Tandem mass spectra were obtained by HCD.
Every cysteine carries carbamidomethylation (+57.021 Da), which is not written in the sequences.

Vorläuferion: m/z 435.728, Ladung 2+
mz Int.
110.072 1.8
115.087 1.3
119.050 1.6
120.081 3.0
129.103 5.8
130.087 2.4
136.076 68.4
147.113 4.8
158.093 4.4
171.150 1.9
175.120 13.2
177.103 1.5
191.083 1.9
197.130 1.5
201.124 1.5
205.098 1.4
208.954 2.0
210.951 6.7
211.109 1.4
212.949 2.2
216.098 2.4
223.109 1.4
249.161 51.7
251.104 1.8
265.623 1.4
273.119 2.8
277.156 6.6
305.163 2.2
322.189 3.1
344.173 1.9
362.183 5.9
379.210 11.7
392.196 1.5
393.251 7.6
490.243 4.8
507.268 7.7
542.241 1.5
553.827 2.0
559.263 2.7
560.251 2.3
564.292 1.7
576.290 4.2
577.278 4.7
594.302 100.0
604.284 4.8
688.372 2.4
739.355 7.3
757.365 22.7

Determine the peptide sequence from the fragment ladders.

At charge 2+, a precursor m/z of 435.728 gives a neutral mass of 869.441 Da.

The y series is read from the C-terminus and starts from water plus a proton (19.018):
y1 175.120: +156.102 = R
y2 322.189: +147.069 = F
y3 379.210: +57.021 = G
y4 507.268: +128.058 = Q
y5 594.302: +87.034 = S
y6 757.365: +163.063 = Y
Gap from the last y ion to MH+: 113.08 = L/I

LYSQGFR is the matched peptide, and its calculated mass is 869.440 Da. The masses do not tell L from I, so that choice is not read from the ladders.

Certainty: 99%
Peaks accounted for: 120.081 immonium F, 136.076 immonium Y, 158.093 y1-NH3+, 175.120 y1+, 177.103 int GF-CO, 205.098 int GF, 216.098 int SQ, 223.109 int YS-CO, 249.161 a2+, 251.104 int YS, 273.119 int SQG, 277.156 b2+, 305.163 y2-NH3+, 322.189 y2+, 362.183 y3-NH3+, 379.210 y3+, 490.243 y4-NH3+, 507.268 y4+, 576.290 y5-H2O+, 577.278 y5-NH3+, 594.302 y5+, 739.355 y6-H2O+, 757.365 y6+